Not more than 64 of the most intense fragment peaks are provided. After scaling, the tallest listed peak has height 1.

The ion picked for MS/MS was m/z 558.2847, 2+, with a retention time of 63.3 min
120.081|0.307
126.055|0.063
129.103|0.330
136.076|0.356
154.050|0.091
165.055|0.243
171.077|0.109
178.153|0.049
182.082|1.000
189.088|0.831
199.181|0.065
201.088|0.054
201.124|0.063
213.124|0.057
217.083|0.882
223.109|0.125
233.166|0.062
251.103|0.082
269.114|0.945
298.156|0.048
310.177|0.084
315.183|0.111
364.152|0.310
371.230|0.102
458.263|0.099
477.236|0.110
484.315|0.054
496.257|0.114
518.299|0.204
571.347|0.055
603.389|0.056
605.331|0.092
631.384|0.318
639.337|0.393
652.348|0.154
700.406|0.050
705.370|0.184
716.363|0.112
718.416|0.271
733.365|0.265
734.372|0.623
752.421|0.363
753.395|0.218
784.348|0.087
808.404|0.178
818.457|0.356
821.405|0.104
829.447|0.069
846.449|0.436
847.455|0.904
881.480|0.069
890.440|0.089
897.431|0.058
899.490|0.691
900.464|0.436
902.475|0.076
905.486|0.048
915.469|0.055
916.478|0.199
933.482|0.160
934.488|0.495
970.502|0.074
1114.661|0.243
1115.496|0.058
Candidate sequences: {"SEFLKEISY": "99%"}
Mods: none | Monoisotopic mass: 1114.5546 Da | Error: +0.2 ppm | Intensity explained: 62% | Bonds covered: 7 of 8 | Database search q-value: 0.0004 | From protein: GREB1-like protein (GREB1L, Q9C091) | Protein positions: 589-597
Assignments:
ion	m/z
imm(F)	120.081
imm(Y)	136.076
y1	182.082
a2	189.088
IS internal	201.124
b2	217.083
y2-H2O	251.103
y2	269.114
b3	364.152
LKE internal	371.230
KEIS internal	458.263
b4	477.236
LKEI internal	484.315
EFLK internal	518.299
b5	605.331
y5	639.337
b6-H2O	716.363
b6	734.372
y6	752.421
b7-H2O	829.447
b7	847.455
y7-H2O	881.480
y7	899.490
b8-H2O	916.478
b8	934.488
Probably mixed in: SEFTGVWKY (2+, m/z 558.77): y2 310.177, y3 496.257, y5 652.348, y6 753.395, y7 900.464

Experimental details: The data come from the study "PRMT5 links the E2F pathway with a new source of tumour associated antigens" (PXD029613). Species sampled: Homo sapiens. Experimental condition: strain: HCT116; material: colon cancer cells. No protease was added before measurement. The instrument in this experiment was Orbitrap Fusion Lumos.